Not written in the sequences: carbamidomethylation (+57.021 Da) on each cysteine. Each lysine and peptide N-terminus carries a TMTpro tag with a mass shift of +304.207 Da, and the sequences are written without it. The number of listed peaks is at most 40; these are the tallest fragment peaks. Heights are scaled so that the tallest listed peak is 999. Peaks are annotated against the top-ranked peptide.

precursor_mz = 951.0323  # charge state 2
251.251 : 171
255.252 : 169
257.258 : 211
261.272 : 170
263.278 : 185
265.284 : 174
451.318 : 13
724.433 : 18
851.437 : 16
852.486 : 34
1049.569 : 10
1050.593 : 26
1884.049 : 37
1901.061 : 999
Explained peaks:
451.318,y1
724.433,y3
851.437,b4
852.486,y4
1049.569,b6
1901.061,prec
Putative peptide: CSWLVVQCLK
Reliability: 0.90
Modifications: only the fixed ones
Elemental formula: C73[13C]14H143N17[15N]4O21S2
Mass error: -3.1 ppm
Matched intensity: 49%
Bond coverage: 4 of 9
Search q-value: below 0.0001
Precursor neutral mass: 1900.050 Da
Stretches of unproven order: C1-L4, C8-L9

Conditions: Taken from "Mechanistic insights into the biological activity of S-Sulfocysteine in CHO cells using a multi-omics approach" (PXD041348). The material is from Cricetulus griseus. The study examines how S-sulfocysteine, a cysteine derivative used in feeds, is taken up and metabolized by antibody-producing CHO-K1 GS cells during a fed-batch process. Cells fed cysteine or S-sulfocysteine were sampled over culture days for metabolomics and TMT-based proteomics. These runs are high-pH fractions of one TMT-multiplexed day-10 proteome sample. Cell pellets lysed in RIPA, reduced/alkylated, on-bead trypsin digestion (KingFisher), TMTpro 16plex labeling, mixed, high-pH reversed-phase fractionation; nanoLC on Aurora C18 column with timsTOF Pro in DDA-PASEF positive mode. Recorded for this sample: run type: fraction series; strain: CHO-K1 GS; material: cells; extract: tryptic peptides, high pH reversed-phase fraction; fraction: fraction 4. Digestion: trypsin. These spectra were measured on timsTOF Pro.